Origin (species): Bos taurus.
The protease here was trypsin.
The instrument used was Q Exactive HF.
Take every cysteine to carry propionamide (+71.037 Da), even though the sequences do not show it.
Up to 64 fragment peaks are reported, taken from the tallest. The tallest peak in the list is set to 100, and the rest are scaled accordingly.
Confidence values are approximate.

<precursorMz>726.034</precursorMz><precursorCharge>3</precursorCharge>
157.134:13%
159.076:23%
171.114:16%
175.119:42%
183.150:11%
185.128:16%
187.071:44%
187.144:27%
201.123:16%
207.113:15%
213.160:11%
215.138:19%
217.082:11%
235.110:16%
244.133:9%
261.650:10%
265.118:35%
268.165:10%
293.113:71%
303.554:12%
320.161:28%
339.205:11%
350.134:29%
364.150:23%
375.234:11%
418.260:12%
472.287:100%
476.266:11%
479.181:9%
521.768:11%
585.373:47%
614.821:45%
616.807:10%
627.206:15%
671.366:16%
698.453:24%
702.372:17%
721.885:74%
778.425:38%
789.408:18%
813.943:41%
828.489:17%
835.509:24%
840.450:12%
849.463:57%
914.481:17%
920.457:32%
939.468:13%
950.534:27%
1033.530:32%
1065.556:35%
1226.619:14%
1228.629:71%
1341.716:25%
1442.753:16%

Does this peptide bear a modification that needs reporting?
Negative.

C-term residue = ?
It is arginine (R).

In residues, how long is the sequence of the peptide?
19 residues in total.

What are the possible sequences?
GEYEAALTIYDDHILPSLR (prob. 0.99)

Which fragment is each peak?
157.134 internal AL-CO; 159.076 a2; 175.119 y1; 185.128 internal AL; 187.071 b2; 187.144 internal LT-CO; 201.123 internal SL; 215.138 internal LT; 265.118 internal EY-CO; 293.113 internal EY; 350.134 b3; 364.150 internal YEA; 375.234 y3; 418.260 y7++; 472.287 y4; 479.181 b4; 585.373 y5; 614.821 y10++; 671.366 y11++; 698.453 y6; 721.885 y12++; 778.425 y13++; 813.943 y14++; 835.509 y7; 840.450 y15-H2O++; 849.463 y15++; 950.534 y8; 1065.556 y9; 1228.629 y10; 1341.716 y11; 1442.753 y12

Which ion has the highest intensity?
Peak m/z 472.287 -> y4: the last 4 residues (PSLR), charge 1+.

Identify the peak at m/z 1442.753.
The peak at m/z 1442.753 is y12: the last 12 residues (TIYDDHILPSLR), charge 1+.

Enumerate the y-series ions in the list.
y1, y3, y4, y5, y6, y7, y8, y9, y10, y11, y12, y13, y14 and y15.